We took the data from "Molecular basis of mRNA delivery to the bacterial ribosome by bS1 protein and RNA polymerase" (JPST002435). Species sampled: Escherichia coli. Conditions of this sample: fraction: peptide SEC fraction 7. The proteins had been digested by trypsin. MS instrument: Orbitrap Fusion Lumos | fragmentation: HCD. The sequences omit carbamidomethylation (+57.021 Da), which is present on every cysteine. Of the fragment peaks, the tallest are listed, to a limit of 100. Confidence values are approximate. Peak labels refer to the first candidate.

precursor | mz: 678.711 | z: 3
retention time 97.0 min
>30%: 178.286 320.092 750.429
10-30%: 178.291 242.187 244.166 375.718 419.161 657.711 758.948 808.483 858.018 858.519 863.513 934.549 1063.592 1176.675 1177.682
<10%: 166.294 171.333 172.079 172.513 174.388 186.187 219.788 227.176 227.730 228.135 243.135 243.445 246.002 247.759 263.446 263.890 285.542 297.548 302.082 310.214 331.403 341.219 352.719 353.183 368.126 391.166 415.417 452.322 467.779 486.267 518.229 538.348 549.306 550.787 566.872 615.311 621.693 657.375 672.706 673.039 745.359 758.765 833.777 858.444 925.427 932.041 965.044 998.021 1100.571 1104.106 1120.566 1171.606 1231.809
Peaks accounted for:
538.348,y4
750.429,y6
375.718,y6 2+
863.513,y7
934.549,y8
467.779,y8 2+
1063.592,y9
1176.675,y10
758.948,y13 2+
808.483,y14 2+
858.018,y15 2+
320.092,b3
419.161,b4
518.229,b5
745.359,b7
858.444,b8
1100.571,b10
1171.606,b11
302.082,b3-H2O
391.166,a4
657.375,precursor-CH4SO 3+
672.706,precursor-H2O 3+
673.039,precursor-NH3 3+
227.176,int. LL
228.135,int. NL
243.135,int. LE
341.219,int. NLL
657.711,precursor-CH4SO 3+ isotope
858.519,y15 2+ isotope
1177.682,y10 isotope
Call: DGM(ox)VVNLLLEAIPDLHLR (confidence 99%)
PTMs: oxidation on M3
Formula: C90H152N24O27S
Bonds covered: 10 of 17
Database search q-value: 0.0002
From protein: o-succinylbenzoate synthase (menC, P58484)
Residues: 142-159
Precursor neutral mass: 2033.111 Da